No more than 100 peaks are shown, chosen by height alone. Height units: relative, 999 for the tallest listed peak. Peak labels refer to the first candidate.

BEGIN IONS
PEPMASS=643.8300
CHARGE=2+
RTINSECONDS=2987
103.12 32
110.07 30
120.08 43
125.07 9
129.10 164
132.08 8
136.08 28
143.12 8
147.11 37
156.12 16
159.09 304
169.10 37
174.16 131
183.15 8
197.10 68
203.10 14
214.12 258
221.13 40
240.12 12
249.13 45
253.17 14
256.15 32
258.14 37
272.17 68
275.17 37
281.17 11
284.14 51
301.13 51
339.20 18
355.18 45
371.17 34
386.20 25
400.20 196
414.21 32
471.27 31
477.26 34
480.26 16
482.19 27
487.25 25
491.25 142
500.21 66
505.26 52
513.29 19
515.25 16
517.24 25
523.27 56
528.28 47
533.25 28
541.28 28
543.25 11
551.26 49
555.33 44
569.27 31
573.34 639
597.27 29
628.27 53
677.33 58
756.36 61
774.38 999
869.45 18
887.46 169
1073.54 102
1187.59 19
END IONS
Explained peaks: 275.17 -> y2; 491.25 -> y4; 677.33 -> y5; 774.38 -> y6; 887.46 -> y7; 1073.54 -> y8; 1187.59 -> y9; 214.12 -> b2; 400.20 -> b3; 386.20 -> y3-18; 756.36 -> y6-18; 869.45 -> y7-18; 371.17 -> internal PWS; 414.21 -> internal NWL; 500.21 -> internal PWSE; 628.27 -> internal PWSEQ; 159.09 -> Imm-W
Hits:
- VNWLPWSEQK | high, 99%
Molecular formula: C61H87N15O16
Theoretical neutral mass: 1285.6455 Da
Error: -0.1 ppm
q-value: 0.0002
Neutral mass: 1285.645 Da
Specificity: one end was not made by the enzyme

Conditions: The protein sample was treated with trypsin for digestion.